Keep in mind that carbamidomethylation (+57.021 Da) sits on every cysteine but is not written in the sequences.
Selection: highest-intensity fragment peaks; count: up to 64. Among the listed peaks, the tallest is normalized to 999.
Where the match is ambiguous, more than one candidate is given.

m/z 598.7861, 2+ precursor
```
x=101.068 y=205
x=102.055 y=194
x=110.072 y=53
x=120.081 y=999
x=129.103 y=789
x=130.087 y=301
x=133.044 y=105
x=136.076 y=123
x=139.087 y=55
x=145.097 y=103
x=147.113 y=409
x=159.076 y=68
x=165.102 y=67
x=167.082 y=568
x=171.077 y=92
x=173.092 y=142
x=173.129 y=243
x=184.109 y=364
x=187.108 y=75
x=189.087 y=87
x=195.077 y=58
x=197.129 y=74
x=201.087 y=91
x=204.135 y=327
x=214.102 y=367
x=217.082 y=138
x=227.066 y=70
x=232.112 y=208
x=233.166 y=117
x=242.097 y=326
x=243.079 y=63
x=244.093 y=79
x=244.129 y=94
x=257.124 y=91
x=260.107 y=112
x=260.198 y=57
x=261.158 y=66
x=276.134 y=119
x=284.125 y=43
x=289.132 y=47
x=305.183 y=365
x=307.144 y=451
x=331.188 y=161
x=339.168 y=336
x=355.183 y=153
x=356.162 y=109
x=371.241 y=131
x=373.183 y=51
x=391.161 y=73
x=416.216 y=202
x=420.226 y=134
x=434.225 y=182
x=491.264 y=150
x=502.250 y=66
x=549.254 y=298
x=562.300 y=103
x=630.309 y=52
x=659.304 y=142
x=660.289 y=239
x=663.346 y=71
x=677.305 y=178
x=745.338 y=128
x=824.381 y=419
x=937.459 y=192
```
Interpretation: QMLFQDETGK - 99%
Modified residues: none; Precursor error: +2.8 ppm; Explained intensity: 57%; Backbone bonds with an ion: 7 of 9; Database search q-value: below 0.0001; Protein match: HAMP domain-containing protein (HMPREF9195_01860, A0AA87TEF3); Position in protein: 263-272; Order taken from the database: Q1-M2, F4-Q5
Fragment assignments:
120.081: imm(F)
129.103: y1-H2O
824.381: y7
147.113: y1
305.183: y3
204.135: y2
242.097: b2-H2O
130.087: y1-NH3
549.254: y5
660.289: y6-NH3
232.112: a2
416.216: y4-H2O
102.055: imm(E)
937.459: y8
434.225: y4
355.183: b3-H2O
659.304: y6-H2O
745.338: b6-H2O
276.134: internal FQ
233.166: internal LF-CO
260.107: b2
356.162: b3-NH3
244.093: internal QD
187.108: y2-NH3
391.161: internal FQD
159.076: internal TG
261.158: internal LF
502.250: b4-H2O
243.079: b2-NH3
630.309: b5-H2O
Probably co-isolated: TDGGKAELSAAETAALCK (3+), giving b2 217.082, y2 307.144, y3 420.226, y4 491.264, y5 562.300, y6 663.346

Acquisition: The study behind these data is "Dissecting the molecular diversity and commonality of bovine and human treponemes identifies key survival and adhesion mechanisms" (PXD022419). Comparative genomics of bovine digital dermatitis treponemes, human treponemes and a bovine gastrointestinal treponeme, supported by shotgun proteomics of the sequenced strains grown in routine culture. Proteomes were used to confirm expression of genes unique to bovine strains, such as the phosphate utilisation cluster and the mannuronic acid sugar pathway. Proteolytic enzyme: trypsin. Instrument | Q Exactive.